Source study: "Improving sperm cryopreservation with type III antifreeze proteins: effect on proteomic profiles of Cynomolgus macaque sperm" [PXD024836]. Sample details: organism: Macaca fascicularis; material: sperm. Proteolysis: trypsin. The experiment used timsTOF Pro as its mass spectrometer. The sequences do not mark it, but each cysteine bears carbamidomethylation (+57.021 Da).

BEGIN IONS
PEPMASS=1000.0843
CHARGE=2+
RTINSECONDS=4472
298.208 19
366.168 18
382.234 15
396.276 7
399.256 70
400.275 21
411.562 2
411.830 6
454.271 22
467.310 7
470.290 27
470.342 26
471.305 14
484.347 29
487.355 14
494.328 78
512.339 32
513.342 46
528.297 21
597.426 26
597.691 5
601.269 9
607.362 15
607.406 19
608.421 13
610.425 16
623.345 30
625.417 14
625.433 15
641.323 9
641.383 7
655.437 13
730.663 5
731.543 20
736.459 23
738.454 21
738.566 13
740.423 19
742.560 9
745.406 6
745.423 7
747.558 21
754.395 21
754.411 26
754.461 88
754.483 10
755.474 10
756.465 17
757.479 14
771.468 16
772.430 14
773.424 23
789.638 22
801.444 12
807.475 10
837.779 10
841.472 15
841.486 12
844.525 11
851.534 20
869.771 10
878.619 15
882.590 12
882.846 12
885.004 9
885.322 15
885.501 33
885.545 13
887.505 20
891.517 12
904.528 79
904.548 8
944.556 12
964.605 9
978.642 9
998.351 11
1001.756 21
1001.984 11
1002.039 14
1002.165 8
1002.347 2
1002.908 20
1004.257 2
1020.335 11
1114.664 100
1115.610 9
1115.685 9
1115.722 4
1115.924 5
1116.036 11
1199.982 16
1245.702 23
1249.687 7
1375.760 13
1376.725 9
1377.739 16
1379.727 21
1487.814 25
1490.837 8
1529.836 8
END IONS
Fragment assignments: y5+ 607.36; y7+ 807.48; y8+ 904.53; y10+ 1114.66; y11+ 1245.70; y13+ 1487.81; b4+ 399.26; b5+ 512.34; b6+ 625.42; b7+ 754.46; b8+ 885.50; y8-NH3+ 887.51; b5-H2O+ 494.33; b6-H2O+ 607.41; b7-H2O+ 736.46; a5+ 484.35; a6+ 597.43; internal IAL 298.21
Possible peptides:
* ITIALLEMPLPVTHPVVR, 0.90
Molecular formula: C93H159N23O23S | Calculated mass: 1998.1700 Da | Matched intensity: 39% | Bond coverage: 8 of 17 | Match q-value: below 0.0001 | Cleavage: one end was not made by the enzyme